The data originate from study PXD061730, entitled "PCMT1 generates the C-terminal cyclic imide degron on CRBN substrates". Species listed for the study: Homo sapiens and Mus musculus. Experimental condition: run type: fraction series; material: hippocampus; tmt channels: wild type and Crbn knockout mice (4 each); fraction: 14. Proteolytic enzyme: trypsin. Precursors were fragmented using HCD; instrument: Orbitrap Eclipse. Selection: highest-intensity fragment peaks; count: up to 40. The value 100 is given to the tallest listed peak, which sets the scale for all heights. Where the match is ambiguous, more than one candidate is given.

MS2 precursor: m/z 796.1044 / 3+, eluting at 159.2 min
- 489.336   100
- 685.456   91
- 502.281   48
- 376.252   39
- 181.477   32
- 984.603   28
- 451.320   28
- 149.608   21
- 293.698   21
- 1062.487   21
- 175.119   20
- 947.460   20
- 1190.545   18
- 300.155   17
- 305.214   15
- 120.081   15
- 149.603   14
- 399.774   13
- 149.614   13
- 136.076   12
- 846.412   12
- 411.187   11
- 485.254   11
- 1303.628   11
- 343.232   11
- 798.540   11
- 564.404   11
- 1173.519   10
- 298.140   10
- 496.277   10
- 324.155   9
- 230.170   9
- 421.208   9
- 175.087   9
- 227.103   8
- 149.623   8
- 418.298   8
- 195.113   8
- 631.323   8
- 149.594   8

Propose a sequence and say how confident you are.
[+304.2071]-AIPVLADVLQDTSQEPMVR (confidence 0.99)

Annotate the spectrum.
175.12  y(1)
227.10  int. EP
300.16  int. LAD
305.21  whole tag
376.25  b(1)
485.25  y(4)-NH3
489.34  b(2)
496.28  int. PVLAD
502.28  y(4)
631.32  y(5)
685.46  b(4)
798.54  b(5)
846.41  y(7)
947.46  y(8)
984.60  b(7)
1062.49  y(9)
1173.52  y(10)-NH3
1190.55  y(10)
1303.63  y(11)

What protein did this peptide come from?
Deoxyhypusine hydroxylase (Dohh, Q99LN9, Mus musculus), residues 70 to 88.

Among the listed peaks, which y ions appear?
y1, y4, y5, y7, y8, y9, y10 and y11.

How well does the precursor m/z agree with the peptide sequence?
Calculated m/z 796.1039 implies an error of +0.6 ppm.

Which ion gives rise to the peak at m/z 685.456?
At m/z 685.456: b(4), corresponding to the first 4 residues (AIPV), charge 1+.